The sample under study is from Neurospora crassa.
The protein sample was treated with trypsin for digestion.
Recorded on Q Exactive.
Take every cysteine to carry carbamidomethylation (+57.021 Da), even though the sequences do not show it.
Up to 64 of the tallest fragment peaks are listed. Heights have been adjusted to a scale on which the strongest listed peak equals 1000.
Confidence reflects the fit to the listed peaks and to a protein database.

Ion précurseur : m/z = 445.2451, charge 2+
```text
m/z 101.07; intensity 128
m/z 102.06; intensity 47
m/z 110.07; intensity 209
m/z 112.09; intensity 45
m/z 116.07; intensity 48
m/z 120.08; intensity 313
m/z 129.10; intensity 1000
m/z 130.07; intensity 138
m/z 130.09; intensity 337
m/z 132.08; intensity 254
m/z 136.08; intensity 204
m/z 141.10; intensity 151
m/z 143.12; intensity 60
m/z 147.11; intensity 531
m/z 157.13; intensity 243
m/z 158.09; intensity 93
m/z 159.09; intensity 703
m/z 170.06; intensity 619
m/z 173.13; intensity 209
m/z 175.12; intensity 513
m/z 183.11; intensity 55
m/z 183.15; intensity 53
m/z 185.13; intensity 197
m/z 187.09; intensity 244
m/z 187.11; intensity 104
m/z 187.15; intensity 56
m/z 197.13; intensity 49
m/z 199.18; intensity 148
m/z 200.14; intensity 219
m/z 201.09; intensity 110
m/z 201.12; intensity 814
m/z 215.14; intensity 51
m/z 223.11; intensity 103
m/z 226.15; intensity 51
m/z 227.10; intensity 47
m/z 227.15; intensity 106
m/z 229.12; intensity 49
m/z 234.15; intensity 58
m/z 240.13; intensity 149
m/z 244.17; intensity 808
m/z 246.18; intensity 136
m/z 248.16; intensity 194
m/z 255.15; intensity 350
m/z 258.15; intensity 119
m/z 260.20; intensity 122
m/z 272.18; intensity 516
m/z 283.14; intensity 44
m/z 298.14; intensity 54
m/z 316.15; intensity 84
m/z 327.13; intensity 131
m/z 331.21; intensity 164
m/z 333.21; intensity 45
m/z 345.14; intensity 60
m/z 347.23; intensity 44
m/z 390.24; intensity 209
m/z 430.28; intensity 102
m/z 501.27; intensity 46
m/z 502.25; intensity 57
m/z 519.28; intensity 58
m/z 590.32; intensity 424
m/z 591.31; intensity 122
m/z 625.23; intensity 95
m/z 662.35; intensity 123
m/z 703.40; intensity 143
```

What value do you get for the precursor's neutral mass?
Neutral mass: 888.476 Da; formula: (m/z − 1.00728) × 2.

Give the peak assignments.
y1+ +K	147.11
y2+ +V	246.18
y3+ +S	333.21
y4+ +G	390.24
y5+ +E	519.28
y6+ +A	590.32
y7+ +I	703.40
y1-H2O+	129.10
y1-NH3+	130.09
y4-NH3++	187.11
y5-H2O+	501.27
y5-NH3+	502.25
a2+	272.18
int(AEGS)	345.14
Imm-E	102.06
Imm-W	159.09

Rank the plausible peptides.
WIAEGSVK (prob. 0.99)

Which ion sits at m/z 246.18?
Ion y2+ is the peak at m/z 246.18: the last 2 residues (VK), charge 1+.

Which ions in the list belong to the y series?
y1, y2, y3, y4, y5, y6 and y7.